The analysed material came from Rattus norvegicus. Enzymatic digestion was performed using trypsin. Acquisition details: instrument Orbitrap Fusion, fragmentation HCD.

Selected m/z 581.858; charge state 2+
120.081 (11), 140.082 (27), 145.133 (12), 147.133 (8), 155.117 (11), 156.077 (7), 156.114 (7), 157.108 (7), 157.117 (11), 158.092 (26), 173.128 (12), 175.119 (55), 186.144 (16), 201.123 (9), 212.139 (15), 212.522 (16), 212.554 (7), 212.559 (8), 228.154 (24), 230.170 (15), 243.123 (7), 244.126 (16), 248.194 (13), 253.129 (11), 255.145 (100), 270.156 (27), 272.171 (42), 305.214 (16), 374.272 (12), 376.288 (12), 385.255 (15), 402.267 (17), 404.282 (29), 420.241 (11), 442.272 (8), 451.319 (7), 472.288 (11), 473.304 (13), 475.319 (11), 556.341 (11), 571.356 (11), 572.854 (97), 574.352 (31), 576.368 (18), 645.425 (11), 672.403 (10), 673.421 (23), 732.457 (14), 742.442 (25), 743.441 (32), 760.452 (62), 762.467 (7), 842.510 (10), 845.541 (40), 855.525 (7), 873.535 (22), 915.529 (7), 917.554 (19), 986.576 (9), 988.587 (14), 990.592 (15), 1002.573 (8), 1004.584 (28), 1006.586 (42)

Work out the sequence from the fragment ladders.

From precursor m/z 581.858 and charge 2+, the neutral mass comes to 1161.701 Da.

y series, C-terminal residue first, counted from water plus a proton (19.018):
y1 175.119: +156.101 = R
y2 272.171: +97.052 = P
y3 385.255: +113.084 = L/I
y4 472.288: +87.033 = S
y5 571.356: +99.068 = V
y6 672.403: +101.047 = T
Remainder from the last y ion to MH+: 490.31 = tentatively W, or S + V, after taking off the terminal +304.21, order unknown

From these steps alone: {490.31}TVSLPR. L is written for L/I.

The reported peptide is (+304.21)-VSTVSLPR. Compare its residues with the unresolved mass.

(+304.21)-VS weighs 490.308, for the gap of 490.31.
Its calculated mass is 1161.704 Da, and the precursor gives 1161.701.

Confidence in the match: firm
Labelled peaks: {"175.119": "y1", "272.171": "y2", "385.255": "y3", "472.288": "y4", "571.356": "y5", "672.403": "y6", "404.282": "b1", "157.108": "y1-H2O", "158.092": "y1-NH3", "255.145": "y2-NH3", "473.304": "b2-H2O", "574.352": "b3-H2O", "673.421": "b4-H2O", "760.452": "b5-H2O", "873.535": "b6-H2O", "376.288": "a1", "572.854": "p-H2O(2+)", "173.128": "int(TV-CO)", "201.123": "int(TV)", "305.214": "whole tag"}